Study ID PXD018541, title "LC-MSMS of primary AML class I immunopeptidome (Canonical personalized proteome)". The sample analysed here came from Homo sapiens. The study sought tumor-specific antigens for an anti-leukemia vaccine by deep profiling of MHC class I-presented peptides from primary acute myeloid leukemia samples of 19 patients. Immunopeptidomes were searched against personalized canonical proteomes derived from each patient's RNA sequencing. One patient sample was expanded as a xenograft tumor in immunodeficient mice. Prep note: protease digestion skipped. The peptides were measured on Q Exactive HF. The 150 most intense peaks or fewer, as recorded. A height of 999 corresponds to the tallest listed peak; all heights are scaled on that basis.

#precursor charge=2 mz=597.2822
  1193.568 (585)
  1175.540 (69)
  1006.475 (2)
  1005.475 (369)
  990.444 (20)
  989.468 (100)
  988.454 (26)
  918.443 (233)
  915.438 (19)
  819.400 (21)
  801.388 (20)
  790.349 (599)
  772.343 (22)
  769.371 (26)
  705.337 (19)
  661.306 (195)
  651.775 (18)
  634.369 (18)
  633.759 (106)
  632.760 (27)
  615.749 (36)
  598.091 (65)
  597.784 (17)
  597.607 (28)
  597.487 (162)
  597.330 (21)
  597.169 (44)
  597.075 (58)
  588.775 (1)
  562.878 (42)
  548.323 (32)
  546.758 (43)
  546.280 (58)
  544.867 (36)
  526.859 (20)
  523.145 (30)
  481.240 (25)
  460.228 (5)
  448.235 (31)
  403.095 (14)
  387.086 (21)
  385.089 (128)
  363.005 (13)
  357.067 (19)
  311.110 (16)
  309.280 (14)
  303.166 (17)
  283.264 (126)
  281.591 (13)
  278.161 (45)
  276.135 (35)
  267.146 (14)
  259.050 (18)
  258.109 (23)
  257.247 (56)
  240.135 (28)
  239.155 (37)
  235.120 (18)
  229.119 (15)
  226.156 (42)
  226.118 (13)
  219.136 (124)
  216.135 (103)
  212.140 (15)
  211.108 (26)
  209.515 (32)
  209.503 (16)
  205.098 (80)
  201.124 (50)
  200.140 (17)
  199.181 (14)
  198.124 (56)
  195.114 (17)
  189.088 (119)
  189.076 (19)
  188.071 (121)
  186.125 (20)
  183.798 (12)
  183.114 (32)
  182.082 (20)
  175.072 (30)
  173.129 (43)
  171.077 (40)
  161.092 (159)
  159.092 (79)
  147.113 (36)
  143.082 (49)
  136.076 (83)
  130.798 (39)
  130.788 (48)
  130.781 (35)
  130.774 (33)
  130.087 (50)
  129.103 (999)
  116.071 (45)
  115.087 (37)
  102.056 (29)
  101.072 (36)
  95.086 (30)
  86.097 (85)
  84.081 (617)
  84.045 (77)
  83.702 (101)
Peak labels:
205.098 → y_1
276.135 → y_2
546.280 → y_4
661.306 → y_5
790.349 → y_6
1005.475 → y_8
546.758 → y_9^2
189.088 → b_2
989.468 → b_9
772.343 → y_6-18
988.454 → y_8-17
171.077 → b_2-18
258.109 → b_3-18
161.092 → a_2
588.775 → precursor-17^2
303.166 → internal SSK
84.045 → Imm-E-18
84.081 → Imm-K-17
102.056 → Imm-E
159.092 → Imm-W
1006.475 → y_8+i
Hits: {"TSSKEDRNAW": "99%"}
Calculated mass: 1192.5473 Da | Residues whose order the peaks leave open: S3-K4, R7-N8